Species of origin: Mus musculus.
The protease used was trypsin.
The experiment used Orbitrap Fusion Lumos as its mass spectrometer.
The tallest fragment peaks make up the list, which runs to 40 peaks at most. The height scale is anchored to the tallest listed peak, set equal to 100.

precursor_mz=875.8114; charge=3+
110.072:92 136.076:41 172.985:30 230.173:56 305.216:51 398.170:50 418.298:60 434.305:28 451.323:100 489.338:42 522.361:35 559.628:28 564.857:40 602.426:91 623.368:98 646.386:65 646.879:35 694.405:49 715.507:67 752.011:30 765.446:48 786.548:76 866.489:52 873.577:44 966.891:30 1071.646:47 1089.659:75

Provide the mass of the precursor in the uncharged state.
Mass (neutral) 2624.412 Da, computed as (m/z − 1.00728) × 3.

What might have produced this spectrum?
[+304.2071]-LALLASSEPQGDC[+57.0215]LTAAGDK[+304.2071]
Match confidence: 0.99

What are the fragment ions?
451.323 = y1, 623.368 = y3, 694.405 = y4, 765.446 = y5, 866.489 = y6, 418.298 = b1, 489.338 = b2, 602.426 = b3, 715.507 = b4, 786.548 = b5, 873.577 = b6, 1089.659 = b8, 1071.646 = b8-H2O, 398.170 = int PQGD, 305.216 = intact tag

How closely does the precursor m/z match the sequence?
The m/z calculates to 875.8065, so the error is +5.6 ppm.

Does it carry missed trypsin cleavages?
No missed sites.